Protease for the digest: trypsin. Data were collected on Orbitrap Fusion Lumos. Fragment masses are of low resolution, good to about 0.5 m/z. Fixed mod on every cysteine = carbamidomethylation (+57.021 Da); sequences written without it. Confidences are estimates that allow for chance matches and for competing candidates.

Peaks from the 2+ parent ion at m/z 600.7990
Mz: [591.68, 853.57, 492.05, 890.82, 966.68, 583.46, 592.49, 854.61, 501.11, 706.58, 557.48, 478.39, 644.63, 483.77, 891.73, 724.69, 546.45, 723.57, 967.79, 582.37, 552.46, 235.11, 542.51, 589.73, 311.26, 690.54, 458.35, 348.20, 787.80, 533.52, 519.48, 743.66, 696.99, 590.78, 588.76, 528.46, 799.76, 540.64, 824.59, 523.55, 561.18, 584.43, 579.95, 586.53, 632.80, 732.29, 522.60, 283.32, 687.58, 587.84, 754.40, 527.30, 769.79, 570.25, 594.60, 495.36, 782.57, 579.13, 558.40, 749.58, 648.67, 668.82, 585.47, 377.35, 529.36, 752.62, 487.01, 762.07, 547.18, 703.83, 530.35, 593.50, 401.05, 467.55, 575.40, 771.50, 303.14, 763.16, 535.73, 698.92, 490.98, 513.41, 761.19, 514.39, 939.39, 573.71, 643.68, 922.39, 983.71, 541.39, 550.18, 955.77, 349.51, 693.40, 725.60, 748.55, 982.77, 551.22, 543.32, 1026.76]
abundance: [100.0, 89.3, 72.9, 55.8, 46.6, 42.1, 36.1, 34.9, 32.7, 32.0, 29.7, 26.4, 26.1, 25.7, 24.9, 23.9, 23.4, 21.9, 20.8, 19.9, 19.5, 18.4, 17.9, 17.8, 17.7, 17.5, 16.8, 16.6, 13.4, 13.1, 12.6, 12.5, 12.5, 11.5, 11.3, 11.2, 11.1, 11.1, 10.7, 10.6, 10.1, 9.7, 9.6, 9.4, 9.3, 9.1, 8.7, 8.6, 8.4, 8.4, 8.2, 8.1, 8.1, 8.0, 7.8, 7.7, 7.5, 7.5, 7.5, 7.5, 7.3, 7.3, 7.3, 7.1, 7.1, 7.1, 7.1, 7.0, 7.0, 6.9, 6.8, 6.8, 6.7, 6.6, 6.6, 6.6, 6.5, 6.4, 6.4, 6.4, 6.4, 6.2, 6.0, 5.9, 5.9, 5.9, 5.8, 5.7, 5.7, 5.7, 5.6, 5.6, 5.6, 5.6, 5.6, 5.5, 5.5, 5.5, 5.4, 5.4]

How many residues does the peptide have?
Length: 10 residues.

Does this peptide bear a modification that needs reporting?
No modifications to list.

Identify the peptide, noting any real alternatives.
#1 AYIFDITDSR	0.99

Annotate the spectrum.
377.35 = y3, 478.39 = y4, 495.36 = b4, 706.58 = y6, 723.57 = b6, 824.59 = b7, 853.57 = y7, 854.61 = y7 isotope, 966.68 = y8, 967.79 = y8 isotope, 1026.76 = b9

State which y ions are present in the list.
y3, y4, y6, y7 and y8.

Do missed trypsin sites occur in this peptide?
No missed cleavages.

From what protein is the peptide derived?
Uncharacterized protein (SELMODRAFT_422686, D8SJ77), residues 256 to 265 (other genes whose proteins hold it: 2).

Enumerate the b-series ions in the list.
b4, b6, b7 and b9.